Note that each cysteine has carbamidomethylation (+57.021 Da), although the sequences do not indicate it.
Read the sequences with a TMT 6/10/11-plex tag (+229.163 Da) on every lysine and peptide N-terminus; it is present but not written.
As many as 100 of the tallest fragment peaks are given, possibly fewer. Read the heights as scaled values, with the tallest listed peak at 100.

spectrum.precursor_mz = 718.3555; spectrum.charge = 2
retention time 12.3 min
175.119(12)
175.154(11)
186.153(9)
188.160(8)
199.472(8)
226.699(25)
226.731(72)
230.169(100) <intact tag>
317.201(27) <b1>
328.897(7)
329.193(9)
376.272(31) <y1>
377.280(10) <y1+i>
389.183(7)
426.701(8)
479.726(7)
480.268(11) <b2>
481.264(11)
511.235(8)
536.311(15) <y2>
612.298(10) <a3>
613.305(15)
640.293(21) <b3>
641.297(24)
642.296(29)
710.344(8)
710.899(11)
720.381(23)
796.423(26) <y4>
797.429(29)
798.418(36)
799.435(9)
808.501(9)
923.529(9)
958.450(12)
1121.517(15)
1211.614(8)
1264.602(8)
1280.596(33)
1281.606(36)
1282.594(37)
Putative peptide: SYCPYCK 0.99
Modified residues: only the fixed ones | Molecular formula: C58[13C]8H100N12[15N]2O17S2 | Theoretical neutral mass: 1434.7041 Da | Precursor error: -5.4 ppm | Explained intensity: 31% | Bonds covered: 5 of 6 | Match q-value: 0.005 | Order taken from the database: P4-Y5

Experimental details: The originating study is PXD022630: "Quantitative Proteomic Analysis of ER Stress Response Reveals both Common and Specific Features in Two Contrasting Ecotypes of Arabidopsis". Sampled organism(s): Arabidopsis thaliana. The sample: material: whole seedlings. The sample was digested using trypsin. The mass spectrometer used was Q Exactive, with HCD as the fragmentation method.